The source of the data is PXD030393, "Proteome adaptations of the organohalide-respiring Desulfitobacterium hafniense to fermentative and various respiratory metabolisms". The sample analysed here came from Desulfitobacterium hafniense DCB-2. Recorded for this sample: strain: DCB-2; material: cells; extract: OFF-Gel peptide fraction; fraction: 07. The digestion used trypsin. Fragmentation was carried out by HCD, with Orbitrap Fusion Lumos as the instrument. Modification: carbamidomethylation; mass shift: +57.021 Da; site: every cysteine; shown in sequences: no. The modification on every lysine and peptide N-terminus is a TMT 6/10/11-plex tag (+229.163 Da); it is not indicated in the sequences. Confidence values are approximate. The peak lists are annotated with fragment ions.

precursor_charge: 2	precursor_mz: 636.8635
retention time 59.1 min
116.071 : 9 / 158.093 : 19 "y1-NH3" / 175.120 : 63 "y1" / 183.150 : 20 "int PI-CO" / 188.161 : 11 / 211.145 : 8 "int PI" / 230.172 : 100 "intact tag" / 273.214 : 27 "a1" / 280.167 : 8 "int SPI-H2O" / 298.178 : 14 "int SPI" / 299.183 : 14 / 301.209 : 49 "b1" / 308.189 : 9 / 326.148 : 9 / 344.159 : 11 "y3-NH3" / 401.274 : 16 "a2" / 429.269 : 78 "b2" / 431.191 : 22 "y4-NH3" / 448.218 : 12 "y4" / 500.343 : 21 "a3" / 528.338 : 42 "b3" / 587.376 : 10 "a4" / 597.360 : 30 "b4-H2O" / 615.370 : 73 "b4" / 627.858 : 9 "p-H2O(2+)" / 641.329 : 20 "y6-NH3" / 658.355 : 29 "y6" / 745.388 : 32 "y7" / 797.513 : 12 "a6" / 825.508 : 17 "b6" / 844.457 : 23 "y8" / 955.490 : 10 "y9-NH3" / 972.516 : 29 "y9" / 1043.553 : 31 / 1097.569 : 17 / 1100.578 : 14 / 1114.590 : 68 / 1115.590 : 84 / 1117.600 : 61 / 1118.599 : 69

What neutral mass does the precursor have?
1271.712 Da, where the mass equals 2 times (m/z − 1.00728).

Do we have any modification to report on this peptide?
No reportable modification.

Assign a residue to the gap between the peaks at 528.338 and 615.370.
Gap of 87.032 observed, consistent with residue mass 87.032 for serine (S).

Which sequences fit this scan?
1. AQVSPISGER	secure, 99%

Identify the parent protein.
histidine kinase (Dhaf_4049, B8FT43), residues 198 to 207.